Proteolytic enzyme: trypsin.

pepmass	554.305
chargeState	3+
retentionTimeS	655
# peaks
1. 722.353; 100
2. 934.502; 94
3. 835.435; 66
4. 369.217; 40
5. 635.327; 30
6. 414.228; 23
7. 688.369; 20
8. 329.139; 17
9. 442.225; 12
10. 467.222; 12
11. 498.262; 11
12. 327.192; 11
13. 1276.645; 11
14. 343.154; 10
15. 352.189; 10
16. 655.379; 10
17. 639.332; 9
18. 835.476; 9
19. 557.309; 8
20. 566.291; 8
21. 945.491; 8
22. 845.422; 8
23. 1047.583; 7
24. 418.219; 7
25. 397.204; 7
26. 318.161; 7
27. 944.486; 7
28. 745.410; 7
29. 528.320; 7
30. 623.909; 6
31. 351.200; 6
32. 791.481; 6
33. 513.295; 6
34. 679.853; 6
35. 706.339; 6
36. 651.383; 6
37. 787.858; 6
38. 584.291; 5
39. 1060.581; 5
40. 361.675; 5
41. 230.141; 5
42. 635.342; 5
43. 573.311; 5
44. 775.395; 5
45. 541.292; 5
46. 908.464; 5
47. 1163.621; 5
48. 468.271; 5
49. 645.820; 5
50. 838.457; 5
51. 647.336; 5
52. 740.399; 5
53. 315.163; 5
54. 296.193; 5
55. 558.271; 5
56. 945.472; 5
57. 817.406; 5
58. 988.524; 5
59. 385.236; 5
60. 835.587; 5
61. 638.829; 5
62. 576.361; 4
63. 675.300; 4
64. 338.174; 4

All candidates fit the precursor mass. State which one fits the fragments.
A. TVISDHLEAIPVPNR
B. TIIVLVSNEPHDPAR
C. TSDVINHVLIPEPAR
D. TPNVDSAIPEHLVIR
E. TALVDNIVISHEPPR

E
Matched b and y ions stand at 0 for A, 0 for B, 0 for C, 0 for D and 13 for E.

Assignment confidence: 99%
Annotated peaks:
ion	m/z
y3	369.217
y4	498.262
y5	635.327
y5^2	318.161
y6	722.353
y6^2	361.675
y7	835.435
y7^2	418.219
y8	934.502
y9	1047.583
y11	1276.645
y11^2	638.829
y12^2	688.369
b4	385.236
b11	1163.621
y3-NH3	352.189
y12-NH3^2	679.853
b11-H2O^2	573.311
internal LVDN	442.225
internal ISHE	467.222